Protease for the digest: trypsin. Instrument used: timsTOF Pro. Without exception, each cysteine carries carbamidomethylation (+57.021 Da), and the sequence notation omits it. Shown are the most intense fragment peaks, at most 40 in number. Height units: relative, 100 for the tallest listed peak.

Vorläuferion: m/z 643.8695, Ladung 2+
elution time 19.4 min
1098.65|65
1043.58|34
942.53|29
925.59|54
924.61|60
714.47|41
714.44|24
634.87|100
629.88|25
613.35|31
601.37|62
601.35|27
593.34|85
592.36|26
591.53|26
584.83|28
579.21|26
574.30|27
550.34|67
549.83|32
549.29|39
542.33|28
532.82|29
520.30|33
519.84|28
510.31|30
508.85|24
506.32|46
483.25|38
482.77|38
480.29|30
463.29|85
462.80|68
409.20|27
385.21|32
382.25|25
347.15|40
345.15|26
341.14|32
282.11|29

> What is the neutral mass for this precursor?
A neutral mass of 1285.724 Da follows from (m/z − 1.00728) × 2.

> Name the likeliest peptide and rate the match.
TSSSPILKQTPK
ID confidence: almost certain, 99%
Lower-ranked matches: n/a

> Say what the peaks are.
345.15: b4-H2O; 462.80: y8(2+); 506.32: y9(2+); 549.83: y10(2+); 584.83: y11-NH3(2+); 593.34: y11(2+); 601.37: y5; 634.87: p-H2O(2+); 714.44: y6; 924.61: y8; 942.53: b9; 1043.58: b10; 1098.65: y10

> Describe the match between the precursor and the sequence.
Compared with the calculated m/z (643.8694), the error amounts to +0.2 ppm.

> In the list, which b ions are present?
b9 and b10.